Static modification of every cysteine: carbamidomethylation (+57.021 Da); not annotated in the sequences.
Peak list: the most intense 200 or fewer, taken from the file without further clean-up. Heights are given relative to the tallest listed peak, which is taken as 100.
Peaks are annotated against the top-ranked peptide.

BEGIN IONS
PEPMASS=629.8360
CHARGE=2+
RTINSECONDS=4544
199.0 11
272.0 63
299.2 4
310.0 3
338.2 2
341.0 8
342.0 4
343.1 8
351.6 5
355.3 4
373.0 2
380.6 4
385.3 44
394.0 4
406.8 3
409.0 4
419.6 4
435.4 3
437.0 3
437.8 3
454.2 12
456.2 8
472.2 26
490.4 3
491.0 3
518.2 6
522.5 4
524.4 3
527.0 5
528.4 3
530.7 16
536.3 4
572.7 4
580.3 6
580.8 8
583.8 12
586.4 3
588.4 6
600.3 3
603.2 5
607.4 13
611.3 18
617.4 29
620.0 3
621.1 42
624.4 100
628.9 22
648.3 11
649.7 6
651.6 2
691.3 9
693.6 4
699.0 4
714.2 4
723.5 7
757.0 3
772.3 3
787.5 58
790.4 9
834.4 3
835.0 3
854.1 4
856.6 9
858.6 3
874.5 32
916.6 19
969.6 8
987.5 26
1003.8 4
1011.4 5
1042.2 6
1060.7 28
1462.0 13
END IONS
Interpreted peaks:
b2: 199.0
y2: 272.0
b4: 343.1
y3: 385.3
b5-H2O: 454.2
y4: 456.2
b5: 472.2
y10 2+: 530.7
y11 2+: 580.8
y6-NH3 or a6: 607.4
b6-H2O: 617.4
precursor-H2O 2+: 621.1
y6: 624.4
b7-H2O: 714.2
y7: 787.5
b9-H2O: 856.6
b9: 874.5
y8: 916.6
b10-H2O: 969.6
b10: 987.5
y10: 1060.7
Peptide: VVGSEYPAALPR (prob. 99%)
Formula: C57H91N15O17; Calculated monoisotopic mass: 1257.6717 Da; Mass error: -11.3 ppm; Explained intensity: 67%; Neutral mass: 1257.657 Da

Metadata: The sample was sourced from Desulfonema magnum str. Montpellier. Experimental condition: material: cells; medium: 4-hydroxybenzoate; extract: whole-cell lysate, in-solution tryptic digest (shotgun). The digest was prepared with trypsin. MS used: Bruker Daltonics amaZon series. Fragment m/z values are accurate only to about 0.5.